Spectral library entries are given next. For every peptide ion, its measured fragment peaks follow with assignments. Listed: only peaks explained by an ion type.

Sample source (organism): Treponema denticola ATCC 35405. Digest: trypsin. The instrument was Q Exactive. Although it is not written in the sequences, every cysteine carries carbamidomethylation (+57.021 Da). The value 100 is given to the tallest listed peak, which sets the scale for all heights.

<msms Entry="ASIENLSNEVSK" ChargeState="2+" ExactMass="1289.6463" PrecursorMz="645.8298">
<mz>129.102 130.086 131.081 147.113 159.077 234.145 254.150 331.124 333.213 339.166 357.176 576.302 663.330 776.414 890.460 1019.501</mz>
<intensity>90 62 17 100 23 55 49 42 29 18 17 22 63 28 35 31</intensity>
<ann>"y1-H2O" "y1-NH3" "a2" "y1" "b2" "y2" "b3-H2O" "SNE internal" "y3" "IEN-H2O internal" "IEN internal" "y5" "y6" "y7" "y8" "y9"</ann>
</msms>
Match probability: 99%

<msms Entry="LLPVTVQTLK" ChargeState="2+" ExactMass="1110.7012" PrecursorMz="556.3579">
<mz>129.102 130.086 147.113 199.180 227.175 260.196 280.165 298.176 329.182 361.245 397.245 430.229 443.274 472.278 489.304 525.305 588.371 689.420 788.488 885.541</mz>
<intensity>71 34 50 74 12 13 21 26 17 23 13 14 12 14 19 20 18 100 41 22</intensity>
<ann>"y1-H2O" "y1-NH3" "y1" "a2" "b2" "y2" "PVT-H2O internal" "PVT internal" "TVQ internal" "y3" "PVTV internal" "TVQT internal" "y8^2+" "y4-NH3" "y4" "PVTVQ internal" "y5" "y6" "y7" "y8"</ann>
</msms>
Match probability: 99%

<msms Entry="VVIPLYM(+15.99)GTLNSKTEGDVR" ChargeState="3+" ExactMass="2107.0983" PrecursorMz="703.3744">
<mz>136.076 171.149 175.119 183.149 199.144 211.144 274.187 311.106 374.207 446.236 521.241 575.278 638.828 676.326 680.344 712.348 761.878 793.875 804.424 866.948 891.452 898.946 899.448 1005.496 1118.577 1276.650 1359.689 1522.744</mz>
<intensity>20 58 15 44 67 32 100 4 11 8 4 6 4 17 5 5 9 5 6 5 8 4 5 12 7 11 6 4</intensity>
<ann>"imm Y" "a2" "y1" "IP-CO internal" "b2" "IP internal" "y2" "YM(+15.99) internal" "PLY internal" "y4" "PLYM(+15.99) internal" "y5" "y12^2+" "y6" "y13-CH4SO^2+" "y13^2+" "y14-CH4SO^2+" "y14^2+" "y7" "y16-CH4SO^2+" "y8" "y16^2+" "y16^2+ isotope" "y9" "y10" "y12" "y13-CH4SO" "y14-CH4SO"</ann>
</msms>
Match probability: 99%

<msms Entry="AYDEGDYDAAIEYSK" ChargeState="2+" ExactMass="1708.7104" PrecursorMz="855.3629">
<mz>129.102 130.086 136.076 147.113 207.113 217.081 234.145 235.107 245.077 251.103 279.097 302.097 350.135 397.207 417.125 508.243 526.252 639.337 710.375 781.411 896.438 1059.507</mz>
<intensity>26 8 100 13 49 10 15 15 18 6 16 10 18 20 7 9 20 8 12 12 14 7</intensity>
<ann>"y1-H2O" "y1-NH3" "imm Y" "y1" "a2" "DE-CO internal" "y2" "b2" "DE internal" "YS internal" "YD internal" "DEG internal" "b3" "y3" "DEGD internal" "y4-H2O" "y4" "y5" "y6" "y7" "y8" "y9"</ann>
</msms>
Match probability: 99%